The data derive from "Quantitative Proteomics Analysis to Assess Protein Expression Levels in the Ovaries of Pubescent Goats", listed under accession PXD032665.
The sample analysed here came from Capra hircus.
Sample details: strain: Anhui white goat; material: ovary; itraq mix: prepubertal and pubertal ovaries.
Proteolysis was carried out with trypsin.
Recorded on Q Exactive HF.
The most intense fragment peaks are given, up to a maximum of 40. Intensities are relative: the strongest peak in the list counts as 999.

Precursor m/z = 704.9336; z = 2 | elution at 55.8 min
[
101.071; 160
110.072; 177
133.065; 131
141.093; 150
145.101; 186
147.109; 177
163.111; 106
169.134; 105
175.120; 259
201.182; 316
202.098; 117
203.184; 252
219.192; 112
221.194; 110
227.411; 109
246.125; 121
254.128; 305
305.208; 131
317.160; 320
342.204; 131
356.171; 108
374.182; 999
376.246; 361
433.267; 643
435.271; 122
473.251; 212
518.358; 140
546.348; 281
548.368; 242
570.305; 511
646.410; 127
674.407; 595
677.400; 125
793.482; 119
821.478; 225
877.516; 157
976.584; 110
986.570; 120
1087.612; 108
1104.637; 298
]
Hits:
1) [+304.2054]-QVTVLELFR: high, 90%
Mods: an iTRAQ 8-plex tag on the N-terminus; Elemental formula: C58[13C]7H109N16[15N]O17; Precursor error: +9.5 ppm; Intensity explained: 17%; Bonds covered: 5 of 8; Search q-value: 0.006
Peak labels:
immonium Q 101.071
y1 175.120
b1 433.267
y3 435.271
y5 677.400
y7 877.516
y8 976.584